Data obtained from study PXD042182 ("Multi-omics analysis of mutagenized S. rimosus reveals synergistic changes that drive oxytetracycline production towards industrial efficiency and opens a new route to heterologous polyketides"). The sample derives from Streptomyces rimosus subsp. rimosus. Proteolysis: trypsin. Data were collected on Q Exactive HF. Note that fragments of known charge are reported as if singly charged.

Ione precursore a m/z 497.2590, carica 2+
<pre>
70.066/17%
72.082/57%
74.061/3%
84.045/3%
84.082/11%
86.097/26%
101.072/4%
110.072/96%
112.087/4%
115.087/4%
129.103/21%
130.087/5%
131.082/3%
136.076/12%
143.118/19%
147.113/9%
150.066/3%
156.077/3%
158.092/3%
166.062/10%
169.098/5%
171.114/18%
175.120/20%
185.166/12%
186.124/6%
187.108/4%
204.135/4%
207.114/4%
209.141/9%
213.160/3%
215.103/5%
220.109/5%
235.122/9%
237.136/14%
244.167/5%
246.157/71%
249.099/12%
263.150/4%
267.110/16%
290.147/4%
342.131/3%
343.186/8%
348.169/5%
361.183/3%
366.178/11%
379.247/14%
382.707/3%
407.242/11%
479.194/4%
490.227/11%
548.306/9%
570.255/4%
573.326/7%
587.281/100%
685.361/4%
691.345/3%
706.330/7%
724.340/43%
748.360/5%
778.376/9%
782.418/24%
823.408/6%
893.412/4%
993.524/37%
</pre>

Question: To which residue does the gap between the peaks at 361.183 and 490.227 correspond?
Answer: Observed difference: 129.044. Matching residue: glutamate (E). Residue mass: 129.043.

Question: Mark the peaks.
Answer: 70.066 [immonium P], 72.082 [immonium V], 84.045 [immonium E-H2O], 86.097 [immonium L/I], 110.072 [immonium H], 112.087 [immonium R-NH3], 143.118 [a2+], 158.092 [y1-NH3+], 171.114 [b2+], 175.120 [y1+], 185.166 [IV-CO internal], 209.141 [VH-CO internal], 213.160 [IV internal], 235.122 [HP internal], 237.136 [VH internal], 246.157 [y2+], 342.131 [PED internal], 361.183 [y3+], 379.247 [a4+], 407.242 [b4+], 479.194 [HPED internal], 490.227 [y4+], 570.255 [y5-NH3+], 587.281 [y5+], 706.330 [y6-H2O+], 724.340 [y6+], 748.360 [b7+], 823.408 [y7+]

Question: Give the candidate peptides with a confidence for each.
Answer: GIVHPEDAR (99%)

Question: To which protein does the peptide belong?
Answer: Lactate 2-monooxygenase (SRIMR7_36960, A0ABY3ZBR5), residues 264 to 272.

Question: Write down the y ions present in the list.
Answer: y1, y2, y3, y4, y5, y6 and y7.

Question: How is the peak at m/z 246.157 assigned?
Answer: At m/z 246.157 the ion is y2+, which denotes the last 2 residues (AR), charge 1+.

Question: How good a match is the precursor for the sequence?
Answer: Referenced to the computed m/z of 497.2592, the error is -0.5 ppm.